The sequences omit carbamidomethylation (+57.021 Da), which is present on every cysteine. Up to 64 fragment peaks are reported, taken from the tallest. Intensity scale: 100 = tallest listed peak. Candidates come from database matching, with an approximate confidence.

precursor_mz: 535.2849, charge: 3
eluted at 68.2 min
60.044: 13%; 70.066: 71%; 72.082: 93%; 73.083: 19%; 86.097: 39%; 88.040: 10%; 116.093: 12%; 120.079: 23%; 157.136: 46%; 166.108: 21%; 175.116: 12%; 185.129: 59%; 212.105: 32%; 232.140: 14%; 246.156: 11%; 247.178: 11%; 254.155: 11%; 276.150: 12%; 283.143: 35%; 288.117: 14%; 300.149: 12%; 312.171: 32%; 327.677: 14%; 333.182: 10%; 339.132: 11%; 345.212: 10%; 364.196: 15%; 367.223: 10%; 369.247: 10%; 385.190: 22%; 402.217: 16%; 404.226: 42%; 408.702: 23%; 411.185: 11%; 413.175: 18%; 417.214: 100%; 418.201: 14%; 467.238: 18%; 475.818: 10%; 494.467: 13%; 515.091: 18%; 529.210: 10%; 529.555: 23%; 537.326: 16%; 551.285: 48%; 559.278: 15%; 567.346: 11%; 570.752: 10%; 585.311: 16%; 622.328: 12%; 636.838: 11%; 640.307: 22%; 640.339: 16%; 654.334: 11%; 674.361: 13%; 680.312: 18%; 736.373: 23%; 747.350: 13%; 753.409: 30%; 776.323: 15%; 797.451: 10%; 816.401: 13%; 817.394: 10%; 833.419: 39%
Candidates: {"IAIADTSVPNAFATGR": "99%"}
PTMs: none
Mass error: -2.3 ppm
Intensity explained: 56%
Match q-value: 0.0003
Species: Haloferax mediterranei
What each peak is:
60.04 Imm-S
70.07 Imm-P
72.08 Imm-V
86.10 Imm-L/I
88.04 Imm-D
120.08 Imm-F
157.14 a2
175.12 y1
185.13 b2
232.14 y2
276.15 y5++
288.12 int(ADT)
333.18 y3
369.25 b4
404.23 y4
408.70 y8-NH3++
417.21 y8++
551.29 y5
585.31 b6
622.33 y6
654.33 b7-H2O
736.37 y7
753.41 b8-H2O
816.40 y8-NH3
833.42 y8

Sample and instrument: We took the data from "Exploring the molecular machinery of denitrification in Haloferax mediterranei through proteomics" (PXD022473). The sample comes from Haloferax mediterranei ATCC 33500. Membrane pellet solubilised with Triton X-100, enriched by DEAE-Sepharose then Q-Sepharose; TCA precipitation, reduction, alkylation, trypsin in-solution digestion, C18 desalting; Agilent 1290 LC with AdvanceBio peptide mapping column, 6550 QTOF, positive ESI, Auto MS/MS top 20. Sample details: strain: R-4 (ATCC 33500); material: membrane fraction (detergent micelles); genotype: wild type; treatment: anaerobic with 50 mM nitrate (denitrifying); time: 6 days anaerobic incubation; medium: 20% salt water with 0.5% yeast extract; extract: Triton X-100 solubilised membrane proteins; method: reversed-phase peptide LC, positive ESI QTOF, Auto MS/MS. The digestion used trypsin. Peptide fragmentation: CID.